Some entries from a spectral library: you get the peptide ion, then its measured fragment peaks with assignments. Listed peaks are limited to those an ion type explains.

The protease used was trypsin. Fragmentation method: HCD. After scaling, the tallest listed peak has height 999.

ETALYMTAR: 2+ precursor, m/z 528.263
{102.055, 86}(a1+)  {136.076, 100}(Imm-Y)  {175.119, 148}(y1+)  {203.102, 92}(a2+)  {213.087, 144}(b2-H2O+)  {246.156, 50}(y2+)  {284.124, 134}(b3-H2O+)  {302.134, 93}(b3+)  {312.155, 41}(y5-H2O++)  {347.204, 176}(y3+)
{397.208, 136}(b4-H2O+)  {478.244, 500}(y4+)  {641.307, 999}(y5+)  {754.391, 275}(y6+)  {825.428, 382}(y7+)
Probability: 99%